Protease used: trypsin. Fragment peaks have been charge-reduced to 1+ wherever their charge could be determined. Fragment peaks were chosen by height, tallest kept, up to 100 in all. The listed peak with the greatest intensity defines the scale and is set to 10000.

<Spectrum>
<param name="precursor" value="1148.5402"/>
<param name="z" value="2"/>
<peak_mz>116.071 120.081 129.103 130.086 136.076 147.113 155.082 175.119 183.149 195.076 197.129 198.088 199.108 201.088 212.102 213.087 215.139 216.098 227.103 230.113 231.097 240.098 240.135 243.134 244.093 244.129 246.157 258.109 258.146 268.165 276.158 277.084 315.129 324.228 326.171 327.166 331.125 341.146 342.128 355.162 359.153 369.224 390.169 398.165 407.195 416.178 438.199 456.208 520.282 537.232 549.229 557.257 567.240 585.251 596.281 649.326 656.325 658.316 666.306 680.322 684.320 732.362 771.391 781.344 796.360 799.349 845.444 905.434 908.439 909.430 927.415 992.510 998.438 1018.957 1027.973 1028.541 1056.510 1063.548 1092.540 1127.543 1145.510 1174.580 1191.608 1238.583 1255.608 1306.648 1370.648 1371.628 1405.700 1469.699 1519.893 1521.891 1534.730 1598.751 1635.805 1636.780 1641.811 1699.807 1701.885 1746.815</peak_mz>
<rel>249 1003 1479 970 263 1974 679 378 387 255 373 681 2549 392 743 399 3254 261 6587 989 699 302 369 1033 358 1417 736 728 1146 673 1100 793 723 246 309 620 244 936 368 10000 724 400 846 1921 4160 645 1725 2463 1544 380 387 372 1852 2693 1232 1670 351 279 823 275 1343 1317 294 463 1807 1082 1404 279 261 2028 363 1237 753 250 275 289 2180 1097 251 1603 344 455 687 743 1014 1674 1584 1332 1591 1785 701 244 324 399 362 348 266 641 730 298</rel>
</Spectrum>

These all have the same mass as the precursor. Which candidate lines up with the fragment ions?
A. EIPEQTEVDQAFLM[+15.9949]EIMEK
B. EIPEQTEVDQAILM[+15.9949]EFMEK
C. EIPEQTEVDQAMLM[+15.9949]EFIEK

Which one? A, EIPEQTEVDQAFLM[+15.9949]EIMEK. Counting the matched b and y ions gives 15 for A, 11 for B and 11 for C.

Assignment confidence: 99%
What each peak is: immonium F at 120.081; y1-H2O at 129.103; y1-NH3 at 130.086; y1 at 147.113; a2 at 215.139; b2 at 243.134; y2-H2O at 258.146; y2 at 276.158; DQA internal at 315.129; PEQ internal at 355.162; y3-NH3 at 390.169; y3 at 407.195; PEQT internal at 456.208; y4 at 520.282; PEQTE internal at 585.251; y5 at 649.326; b6-H2O at 680.322; PEQTEV internal at 684.320; y6-CH4SO at 732.362; y6 at 796.360; y7-CH4SO at 845.444; y15-H2O^2 at 905.434; b8-H2O at 908.439; y7 at 909.430; y8-CH4SO at 992.510; y17-NH3^2 at 1018.957; y8 at 1056.510; y9-CH4SO at 1063.548; y9 at 1127.543; y10-CH4SO at 1191.608; y10-NH3 at 1238.583; y10 at 1255.608; y11 at 1370.648; y12-CH4SO at 1405.700; y12 at 1469.699; y13 at 1598.751; y14-CH4SO at 1635.805; y14 at 1699.807